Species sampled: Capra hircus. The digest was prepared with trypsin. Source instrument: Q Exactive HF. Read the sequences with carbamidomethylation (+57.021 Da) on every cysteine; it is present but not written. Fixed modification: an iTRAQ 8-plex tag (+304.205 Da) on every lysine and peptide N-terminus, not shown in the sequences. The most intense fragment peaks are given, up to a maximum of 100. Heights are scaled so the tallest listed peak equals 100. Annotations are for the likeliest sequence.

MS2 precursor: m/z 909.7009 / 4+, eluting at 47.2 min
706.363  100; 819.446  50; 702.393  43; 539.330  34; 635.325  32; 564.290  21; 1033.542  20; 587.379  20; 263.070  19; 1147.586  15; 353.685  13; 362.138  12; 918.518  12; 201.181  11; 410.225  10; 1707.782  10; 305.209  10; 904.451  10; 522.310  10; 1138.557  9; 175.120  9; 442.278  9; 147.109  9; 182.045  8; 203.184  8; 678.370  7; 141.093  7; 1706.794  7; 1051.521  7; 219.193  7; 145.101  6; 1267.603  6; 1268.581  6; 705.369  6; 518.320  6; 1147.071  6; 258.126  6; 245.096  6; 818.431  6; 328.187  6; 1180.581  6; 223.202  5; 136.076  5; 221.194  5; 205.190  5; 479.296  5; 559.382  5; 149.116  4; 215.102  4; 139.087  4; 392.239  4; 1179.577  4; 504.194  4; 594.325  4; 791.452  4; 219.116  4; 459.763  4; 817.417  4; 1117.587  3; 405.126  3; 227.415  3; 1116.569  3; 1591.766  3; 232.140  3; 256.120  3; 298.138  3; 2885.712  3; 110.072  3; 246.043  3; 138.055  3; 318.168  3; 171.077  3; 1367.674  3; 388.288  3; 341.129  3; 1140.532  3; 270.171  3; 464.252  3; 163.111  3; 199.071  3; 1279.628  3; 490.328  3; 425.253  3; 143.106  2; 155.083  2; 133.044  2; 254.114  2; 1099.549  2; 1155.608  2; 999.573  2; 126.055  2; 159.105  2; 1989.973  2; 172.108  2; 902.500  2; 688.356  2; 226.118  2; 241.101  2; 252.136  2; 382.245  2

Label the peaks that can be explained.
175.120 is y1 +R, 232.140 is y2 +G, 442.278 is y4 +PL, 539.330 is y5 +P, 270.171 is y5^2+, 702.393 is y6 +Y, 817.417 is y7 +D, 904.451 is y8 +S, 1051.521 is y9 +F, 1138.557 is y10 +S, 1267.603 is y11 +E, 392.239 is b1 +S, 564.290 is b3 +GD, 635.325 is b4 +A, 706.363 is b5 +A, 819.446 is b6 +I, 918.518 is b7 +V, 1033.542 is b8 +D, 1180.581 is b9 +M(+15.99), 1279.628 is b10 +V, 425.253 is y4-NH3, 522.310 is y5-NH3, 688.356 is b5-H2O, 678.370 is a5, 791.452 is a6, 155.083 is internal-PG, 215.102 is internal-VD, 245.096 is internal-PM(+15.99), 263.070 is internal-DM(+15.99), 328.187 is internal-IVD, 362.138 is internal-VDM(+15.99), 405.126 is internal-PM(+15.99)C, 490.328 is internal-GK, 504.194 is internal-PM(+15.99)CV, 587.379 is internal-PGK, 133.044 is immonium C(cam), 136.076 is immonium Y

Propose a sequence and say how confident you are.
SGDAAIVDM(+15.99)VPGKPM(+15.99)CVESFSDYPPLGR
Confidence: 99%

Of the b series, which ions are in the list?
b1, b3, b4, b5, b6, b7, b8, b9 and b10.

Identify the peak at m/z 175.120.
m/z 175.120 corresponds to y1, i.e. the last residue (R), charge 1+.

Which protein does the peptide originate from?
Elongation factor 1-alpha (EEF1A1, A0A452E2H7), residues 396 to 423 (shared; other genes: 1).

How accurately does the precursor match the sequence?
The m/z calculates to 909.7056, so the error is -5.1 ppm.